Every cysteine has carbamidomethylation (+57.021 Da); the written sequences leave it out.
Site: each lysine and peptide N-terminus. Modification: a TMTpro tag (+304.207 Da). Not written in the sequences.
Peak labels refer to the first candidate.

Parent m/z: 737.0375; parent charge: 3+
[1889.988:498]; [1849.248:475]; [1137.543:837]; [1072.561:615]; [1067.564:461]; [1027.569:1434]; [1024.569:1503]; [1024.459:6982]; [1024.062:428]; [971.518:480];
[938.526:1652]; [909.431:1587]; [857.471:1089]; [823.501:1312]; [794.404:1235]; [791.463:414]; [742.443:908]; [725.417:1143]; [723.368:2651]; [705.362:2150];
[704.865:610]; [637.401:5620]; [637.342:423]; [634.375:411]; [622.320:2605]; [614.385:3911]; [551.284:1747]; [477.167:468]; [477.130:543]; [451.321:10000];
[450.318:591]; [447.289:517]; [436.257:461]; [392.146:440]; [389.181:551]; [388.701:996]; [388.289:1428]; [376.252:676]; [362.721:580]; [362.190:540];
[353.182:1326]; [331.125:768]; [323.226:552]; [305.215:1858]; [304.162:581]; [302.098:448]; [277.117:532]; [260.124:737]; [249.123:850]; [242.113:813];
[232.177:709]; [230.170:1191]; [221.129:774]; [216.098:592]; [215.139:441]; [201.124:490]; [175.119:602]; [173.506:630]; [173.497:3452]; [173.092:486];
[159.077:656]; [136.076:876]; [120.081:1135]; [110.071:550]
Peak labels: 136.076: imm Y, 173.092: int AT, 215.139: int IT, 216.098: int TN, 302.098: int AN(+0.98)D, 305.215: tag ion, 331.125: int TND, 436.257: b1, 451.321: y1, 551.284: b2, 614.385: y2, 622.320: b3, 705.362: b4-H2O, 723.368: b4, 725.417: y3-NH3, 742.443: y3, 794.404: b5, 857.471: y4, 909.431: b6, 971.518: y5, 1024.459: b7, 1072.561: y6, 1137.543: b8
Suggested sequence: MDATAN(+0.98)DITNDQYK
How sure: very strong
Other candidates: nothing close
Modified residues: deamidation on N6; Formula: C81[13C]14H151N19[15N]4O34S; Theoretical neutral mass: 2208.0866 Da; Mass error: +1.9 ppm; Share of listed intensity explained: 53%; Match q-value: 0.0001; Protein: Protein disulfide-isomerase A4 (Pdia4, P08003); Taxon: Mus musculus; Neutral mass: 2208.091 Da; Residues the ladder does not order: none

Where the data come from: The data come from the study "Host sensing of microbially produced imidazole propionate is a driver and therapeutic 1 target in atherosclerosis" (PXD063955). Source organism: Mus musculus. Enzyme used for proteolysis: trypsin. Instrument and fragmentation method: Orbitrap Fusion, HCD.